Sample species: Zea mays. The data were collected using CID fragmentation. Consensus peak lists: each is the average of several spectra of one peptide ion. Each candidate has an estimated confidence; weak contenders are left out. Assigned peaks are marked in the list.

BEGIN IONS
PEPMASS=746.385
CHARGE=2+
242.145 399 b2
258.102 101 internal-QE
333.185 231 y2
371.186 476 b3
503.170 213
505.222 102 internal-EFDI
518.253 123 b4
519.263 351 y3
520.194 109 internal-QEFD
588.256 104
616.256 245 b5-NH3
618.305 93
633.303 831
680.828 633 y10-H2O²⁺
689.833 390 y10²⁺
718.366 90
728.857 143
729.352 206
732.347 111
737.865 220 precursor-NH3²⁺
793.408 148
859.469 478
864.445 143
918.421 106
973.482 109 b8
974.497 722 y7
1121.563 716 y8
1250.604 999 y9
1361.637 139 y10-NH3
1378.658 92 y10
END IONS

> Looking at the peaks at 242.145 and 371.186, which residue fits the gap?
The spacing comes out at 129.041. That corresponds to glutamate (E), residue mass 129.043.

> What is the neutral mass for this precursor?
The calculation (m/z − 1.00728) × 2 returns 1490.755 Da.

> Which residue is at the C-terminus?
K, that is, lysine.

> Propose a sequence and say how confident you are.
IQEFDILNWWK
How sure: firm, 99%
Also possible: none

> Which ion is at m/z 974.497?
m/z 974.497 is y7: the last 7 residues (DILNWWK), charge 1+.

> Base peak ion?
Ion y9 is the peak at m/z 1250.604: the last 9 residues (EFDILNWWK), charge 1+.

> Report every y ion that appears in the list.
y2, y3, y7, y8, y9 and y10.